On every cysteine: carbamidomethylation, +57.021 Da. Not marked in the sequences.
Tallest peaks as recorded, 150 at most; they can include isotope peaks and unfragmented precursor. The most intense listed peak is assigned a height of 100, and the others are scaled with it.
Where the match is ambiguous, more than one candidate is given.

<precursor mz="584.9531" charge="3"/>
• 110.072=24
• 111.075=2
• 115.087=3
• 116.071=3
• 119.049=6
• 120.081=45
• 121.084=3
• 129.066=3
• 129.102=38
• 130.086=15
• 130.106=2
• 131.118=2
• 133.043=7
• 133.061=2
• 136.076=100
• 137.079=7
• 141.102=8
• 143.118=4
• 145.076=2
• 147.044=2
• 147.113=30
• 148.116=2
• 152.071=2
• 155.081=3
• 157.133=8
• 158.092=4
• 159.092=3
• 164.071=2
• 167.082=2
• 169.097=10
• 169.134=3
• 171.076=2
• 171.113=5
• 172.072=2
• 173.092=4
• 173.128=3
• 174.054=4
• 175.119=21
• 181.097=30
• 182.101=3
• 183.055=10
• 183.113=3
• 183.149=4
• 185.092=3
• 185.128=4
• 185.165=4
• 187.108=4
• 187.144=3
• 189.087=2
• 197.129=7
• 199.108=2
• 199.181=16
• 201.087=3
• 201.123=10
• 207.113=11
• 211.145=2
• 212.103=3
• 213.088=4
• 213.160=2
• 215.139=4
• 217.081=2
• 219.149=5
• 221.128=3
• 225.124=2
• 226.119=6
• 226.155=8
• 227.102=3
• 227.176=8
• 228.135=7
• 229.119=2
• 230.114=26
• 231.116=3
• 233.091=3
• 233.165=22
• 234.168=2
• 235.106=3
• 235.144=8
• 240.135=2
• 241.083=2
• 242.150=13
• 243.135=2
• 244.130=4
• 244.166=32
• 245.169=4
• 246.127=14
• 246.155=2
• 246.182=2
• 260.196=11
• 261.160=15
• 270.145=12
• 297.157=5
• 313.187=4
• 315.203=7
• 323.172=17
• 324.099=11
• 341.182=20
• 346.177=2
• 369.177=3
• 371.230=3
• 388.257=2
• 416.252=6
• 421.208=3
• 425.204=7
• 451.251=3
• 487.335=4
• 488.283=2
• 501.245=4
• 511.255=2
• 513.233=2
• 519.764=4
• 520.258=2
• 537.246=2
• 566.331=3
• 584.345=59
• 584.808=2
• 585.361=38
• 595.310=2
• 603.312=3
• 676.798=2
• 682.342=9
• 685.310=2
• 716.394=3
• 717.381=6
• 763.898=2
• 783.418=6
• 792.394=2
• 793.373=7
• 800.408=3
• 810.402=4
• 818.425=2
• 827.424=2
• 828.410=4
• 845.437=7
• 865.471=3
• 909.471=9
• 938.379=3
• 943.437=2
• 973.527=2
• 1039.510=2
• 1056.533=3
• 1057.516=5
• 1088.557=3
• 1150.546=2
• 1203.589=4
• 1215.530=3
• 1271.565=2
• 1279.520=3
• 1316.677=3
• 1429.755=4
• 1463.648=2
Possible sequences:
#1 YCLLDDKQDDVQIK (confidence 99%)
Chemical formula: C75H121N19O27S; Calculated mass: 1751.8400 Da; Precursor mass error: -1.4 ppm; Share of listed intensity explained: 27%; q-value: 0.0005; Measured neutral mass: 1751.837 Da
Labelled peaks: 129.102 -> y1-H2O; 130.086 -> y1-NH3; 130.106 -> y1-H2O iso1; 133.043 -> immonium C(cam); 136.076 -> immonium Y; 137.079 -> immonium Y iso1; 147.113 -> y1; 148.116 -> y1 iso1; 244.166 -> y4++; 260.196 -> y2; 324.099 -> b2; 371.230 -> y3-NH3; 388.257 -> y3; 717.381 -> y6; 827.424 -> y7-H2O; 828.410 -> y7-NH3; 845.437 -> y7; 973.527 -> y8; 1088.557 -> y9; 1203.589 -> y10; 1316.677 -> y11; 1429.755 -> y12

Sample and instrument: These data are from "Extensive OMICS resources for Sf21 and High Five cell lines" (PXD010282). The study's record names Spodoptera frugiperda and Trichoplusia ni. The sample: strain: Sf21; material: cells; extract: tryptic peptides, high pH reversed-phase prefractionated; method: MaxQuant Andromeda peak list, HCD FTMS. enzyme=trypsin. Fragment peaks have been charge-reduced to 1+ wherever their charge could be determined.